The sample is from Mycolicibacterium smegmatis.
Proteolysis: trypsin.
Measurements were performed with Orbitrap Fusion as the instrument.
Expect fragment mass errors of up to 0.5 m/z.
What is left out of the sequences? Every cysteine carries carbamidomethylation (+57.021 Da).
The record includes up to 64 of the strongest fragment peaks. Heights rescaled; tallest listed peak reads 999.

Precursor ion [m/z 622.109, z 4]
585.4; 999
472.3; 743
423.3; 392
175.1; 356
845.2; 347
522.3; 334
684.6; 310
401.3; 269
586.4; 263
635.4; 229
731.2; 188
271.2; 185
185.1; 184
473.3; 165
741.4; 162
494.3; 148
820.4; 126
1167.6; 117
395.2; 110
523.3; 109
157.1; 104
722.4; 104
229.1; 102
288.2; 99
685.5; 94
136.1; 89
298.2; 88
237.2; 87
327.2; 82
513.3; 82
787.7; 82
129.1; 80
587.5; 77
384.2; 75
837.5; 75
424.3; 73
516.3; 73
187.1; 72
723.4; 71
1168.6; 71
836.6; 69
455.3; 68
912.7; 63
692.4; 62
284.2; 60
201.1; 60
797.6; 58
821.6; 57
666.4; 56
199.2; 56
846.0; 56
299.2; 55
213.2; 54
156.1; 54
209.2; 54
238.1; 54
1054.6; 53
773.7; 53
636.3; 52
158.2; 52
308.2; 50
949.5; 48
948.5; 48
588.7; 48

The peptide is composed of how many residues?
24 residues in total.

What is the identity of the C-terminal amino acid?
It is arginine (R).

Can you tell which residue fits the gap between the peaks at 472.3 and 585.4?
Between the peaks lies a gap of 113.1, matching leucine or isoleucine (L/I), for which the residue mass is 113.1.

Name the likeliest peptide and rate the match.
DGLHVLGQKPTGAGELDLVLAILR
Probability correct: 0.99

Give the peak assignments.
ion	m/z
y1	175.1
y2	288.2
y3	401.3
y3(2+)	201.1
y4	472.3
y5	585.4
y6	684.6
y7	797.6
y8	912.7
y9(2+)	513.3
b4	423.3
b5	522.3
b6	635.4
b7	692.4
b8	820.4
b9	948.5
b15(2+)	731.2
b16(2+)	787.7
b17(2+)	845.2
y1-H2O	157.1
y2-NH3	271.2
y3-NH3	384.2
y4-NH3	455.3
a4	395.2
a5	494.3
b15-NH3(2+) or b15-H2O(2+)	722.4
b4 13C	424.3
y4 13C	473.3
y5 13C	586.4
b6 13C	636.3
y6 13C	685.5

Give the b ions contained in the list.
b4, b5, b6, b7, b8, b9, b15, b16 and b17.

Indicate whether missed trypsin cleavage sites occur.
Missed sites: 0.